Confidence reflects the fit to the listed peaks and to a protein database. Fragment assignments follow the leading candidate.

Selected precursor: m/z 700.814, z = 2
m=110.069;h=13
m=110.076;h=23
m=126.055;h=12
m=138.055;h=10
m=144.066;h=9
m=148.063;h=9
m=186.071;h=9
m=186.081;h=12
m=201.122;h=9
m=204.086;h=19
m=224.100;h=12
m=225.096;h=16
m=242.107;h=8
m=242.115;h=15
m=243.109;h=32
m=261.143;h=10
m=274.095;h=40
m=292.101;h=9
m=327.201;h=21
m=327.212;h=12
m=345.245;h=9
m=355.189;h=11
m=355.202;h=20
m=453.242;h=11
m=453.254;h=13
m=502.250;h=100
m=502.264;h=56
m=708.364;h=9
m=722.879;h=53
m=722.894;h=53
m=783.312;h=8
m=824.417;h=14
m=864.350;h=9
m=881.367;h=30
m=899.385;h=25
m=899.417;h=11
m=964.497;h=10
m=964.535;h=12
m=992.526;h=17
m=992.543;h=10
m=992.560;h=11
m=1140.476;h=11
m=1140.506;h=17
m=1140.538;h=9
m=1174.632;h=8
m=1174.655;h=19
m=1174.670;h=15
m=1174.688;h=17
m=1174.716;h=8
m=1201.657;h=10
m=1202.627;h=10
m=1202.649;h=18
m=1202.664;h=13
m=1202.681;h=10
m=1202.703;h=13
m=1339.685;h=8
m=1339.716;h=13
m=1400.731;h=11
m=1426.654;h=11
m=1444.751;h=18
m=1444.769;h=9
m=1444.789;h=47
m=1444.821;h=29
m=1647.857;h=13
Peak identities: y1 +E 148.06; y2 +L 261.14; y5 +PSG 502.25; b10 899.39; b13 +PSG 1140.51; b10-H2O 881.37
Top candidate: GAEDQNGGAVPSGLE 60%
Observed mass: 1399.613 Da

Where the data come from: Origin (species): Homo sapiens. Experimental condition: run type: fraction series; strain: IHW09090; material: HLA-homozygous B lymphoblastoid cells; medium: RPMI with 15% fetal bovine serum and sodium pyruvate; extract: HLA-DQ-bound peptides (SPVL3 antibody affinity eluate); fraction: RP-HPLC fraction 18. No digest: the peptides were measured without adding a protease. Acquired on TripleTOF 5600.